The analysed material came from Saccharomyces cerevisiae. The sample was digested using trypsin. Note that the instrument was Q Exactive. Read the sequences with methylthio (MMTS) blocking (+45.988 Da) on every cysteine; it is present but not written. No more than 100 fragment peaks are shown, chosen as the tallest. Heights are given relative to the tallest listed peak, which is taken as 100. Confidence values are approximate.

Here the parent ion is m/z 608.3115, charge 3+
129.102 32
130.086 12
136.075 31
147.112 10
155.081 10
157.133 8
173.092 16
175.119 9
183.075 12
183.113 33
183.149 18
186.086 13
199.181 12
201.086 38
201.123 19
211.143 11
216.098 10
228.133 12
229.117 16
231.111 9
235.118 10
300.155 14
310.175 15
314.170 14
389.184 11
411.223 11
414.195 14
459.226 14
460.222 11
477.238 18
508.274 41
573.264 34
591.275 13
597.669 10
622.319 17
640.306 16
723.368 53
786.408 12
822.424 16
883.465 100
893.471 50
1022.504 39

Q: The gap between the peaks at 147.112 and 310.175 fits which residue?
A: It works out to 163.063, which fits tyrosine (Y) (residue mass 163.063).

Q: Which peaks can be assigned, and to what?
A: y1 +K = 147.11 | y2 +Y = 310.18 | y3 +T = 411.22 | y4 +P = 508.27 | y5 +N = 622.32 | y6 +T = 723.37 | y7 +V = 822.42 | y8 +A = 893.47 | y9 +E = 1022.50 | b2 +EV = 229.12 | b4 +FT = 477.24 | b5 +N = 591.28 | y1-H2O = 129.10 | y1-NH3 = 130.09 | b4-H2O = 459.23 | b5-H2O = 573.26 | a2 = 201.12 | EA-CO internal = 173.09 | EA-H2O internal = 183.08 | PL-CO internal = 183.15 | EA internal = 201.09 | PL internal = 211.14 | TN internal = 216.10 | EAV internal = 300.16 | LEA internal = 314.17 | TNPT internal = 414.20 | imm. Y = 136.08

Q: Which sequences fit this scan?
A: EVFTNPLEAVTNPTYK
Probability correct: 99%